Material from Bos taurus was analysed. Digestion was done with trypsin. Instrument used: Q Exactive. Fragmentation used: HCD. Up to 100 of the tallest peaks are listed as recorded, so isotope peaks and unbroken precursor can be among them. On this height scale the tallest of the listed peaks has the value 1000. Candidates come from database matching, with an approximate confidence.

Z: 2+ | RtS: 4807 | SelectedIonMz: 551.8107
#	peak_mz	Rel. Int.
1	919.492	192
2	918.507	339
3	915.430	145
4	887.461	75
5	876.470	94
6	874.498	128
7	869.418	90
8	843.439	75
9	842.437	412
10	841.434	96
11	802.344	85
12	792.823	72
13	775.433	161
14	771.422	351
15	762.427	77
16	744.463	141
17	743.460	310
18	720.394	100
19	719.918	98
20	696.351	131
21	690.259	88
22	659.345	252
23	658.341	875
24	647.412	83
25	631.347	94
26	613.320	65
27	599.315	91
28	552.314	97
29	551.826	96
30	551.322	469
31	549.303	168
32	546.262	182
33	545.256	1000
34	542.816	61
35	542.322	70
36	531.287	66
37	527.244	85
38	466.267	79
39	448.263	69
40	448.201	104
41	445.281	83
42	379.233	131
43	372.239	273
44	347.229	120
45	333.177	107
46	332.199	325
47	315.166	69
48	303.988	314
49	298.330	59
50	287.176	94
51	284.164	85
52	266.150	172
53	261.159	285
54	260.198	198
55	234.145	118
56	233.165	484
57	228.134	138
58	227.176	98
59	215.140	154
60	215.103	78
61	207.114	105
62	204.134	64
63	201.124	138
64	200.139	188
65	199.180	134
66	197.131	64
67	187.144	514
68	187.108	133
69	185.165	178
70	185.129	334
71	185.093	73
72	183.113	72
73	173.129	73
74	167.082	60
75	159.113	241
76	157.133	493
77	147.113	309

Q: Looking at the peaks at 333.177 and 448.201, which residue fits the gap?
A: Difference 115.024, in line with aspartate (D) (residue mass 115.027).

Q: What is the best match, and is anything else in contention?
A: {"ALFILPDEGK": "99%"}

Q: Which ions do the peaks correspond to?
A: 545.256 [y5], 658.341 [y6], 157.133 [a2], 771.422 [y7], 185.129 [b2], 332.199 [b3], 147.113 [y1], 659.345 [y6+i], 546.262 [y5+i], 187.108 [y2-NH3], 333.177 [y3], 448.201 [y4], 527.244 [y5-H2O], 445.281 [b4], 315.166 [y3-H2O], 204.134 [y2]

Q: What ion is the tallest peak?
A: Ion y5 is the peak at m/z 545.256: the last 5 residues (PDEGK), charge 1+.